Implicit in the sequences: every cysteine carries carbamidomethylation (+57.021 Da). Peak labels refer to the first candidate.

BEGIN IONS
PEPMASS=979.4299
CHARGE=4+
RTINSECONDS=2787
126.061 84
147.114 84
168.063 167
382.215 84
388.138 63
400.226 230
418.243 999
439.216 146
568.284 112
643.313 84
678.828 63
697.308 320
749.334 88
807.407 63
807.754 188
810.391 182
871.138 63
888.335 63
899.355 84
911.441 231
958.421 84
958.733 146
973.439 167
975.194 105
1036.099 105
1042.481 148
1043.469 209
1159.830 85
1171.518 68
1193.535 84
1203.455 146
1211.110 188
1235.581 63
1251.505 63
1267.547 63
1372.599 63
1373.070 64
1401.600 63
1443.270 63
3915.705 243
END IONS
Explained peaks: 147.114 [y1] | 439.216 [y3] | 697.308 [y5] | 810.391 [y6] | 911.441 [y7] | 1042.481 [y8] | 1171.518 [y9] | 643.313 [b13^2+] | 678.828 [b14^2+] | 1193.535 [b23^2+] | 1372.599 [b26^2+] | 958.421 [b27^3+] | 1267.547 [y10-H2O] | 388.138 [EEE internal]
Sequences that fit:
- KAEPETAAEGTAEAAAENKEEEEEDNEMTLEEYEK [0.90]
Modifications: none; Elemental formula: C160H248N40O72S; Precursor neutral mass: 3913.690 Da

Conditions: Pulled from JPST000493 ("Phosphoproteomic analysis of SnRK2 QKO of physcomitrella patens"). Phosphopeptide analysis by LC-MS/MS on a TripleTOF 5600; identification with Mascot and label-free quantification with Skyline. Sample details: organism: Physcomitrella patens. Cleaved with trypsin. The mass spectrometer used for acquisition was TripleTOF 5600.